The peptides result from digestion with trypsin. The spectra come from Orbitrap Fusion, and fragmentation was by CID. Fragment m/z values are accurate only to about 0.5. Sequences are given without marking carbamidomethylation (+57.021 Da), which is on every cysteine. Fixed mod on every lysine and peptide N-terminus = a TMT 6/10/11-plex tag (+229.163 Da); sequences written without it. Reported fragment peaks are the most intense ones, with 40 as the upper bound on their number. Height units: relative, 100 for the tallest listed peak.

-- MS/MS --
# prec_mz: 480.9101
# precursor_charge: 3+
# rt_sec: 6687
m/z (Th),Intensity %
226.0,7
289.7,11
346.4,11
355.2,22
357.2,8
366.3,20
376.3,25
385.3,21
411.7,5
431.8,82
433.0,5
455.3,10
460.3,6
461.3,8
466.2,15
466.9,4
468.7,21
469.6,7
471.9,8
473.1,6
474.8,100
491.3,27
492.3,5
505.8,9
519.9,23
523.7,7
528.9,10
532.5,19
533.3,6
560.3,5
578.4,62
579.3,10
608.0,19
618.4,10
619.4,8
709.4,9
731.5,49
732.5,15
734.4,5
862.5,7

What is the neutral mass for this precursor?
From (m/z − 1.00728) × 3 we get 1439.708 Da.

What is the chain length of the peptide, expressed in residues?
10 residues.

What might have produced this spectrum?
VMSCDSFPIR
Certainty: very strong

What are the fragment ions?
m/z 385.3: y3
m/z 411.7: b5²⁺
m/z 455.3: b6²⁺
m/z 460.3: b2
m/z 474.8: parent-H2O³⁺
m/z 491.3: y8²⁺
m/z 519.9: b7-H2O²⁺
m/z 528.9: b7²⁺
m/z 532.5: y4
m/z 734.4: y6

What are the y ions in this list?
y3, y4, y6 and y8.

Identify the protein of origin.
Zinc finger CCCH-type antiviral protein 1 (ZC3HAV1, Q7Z2W4), residues 578 to 587.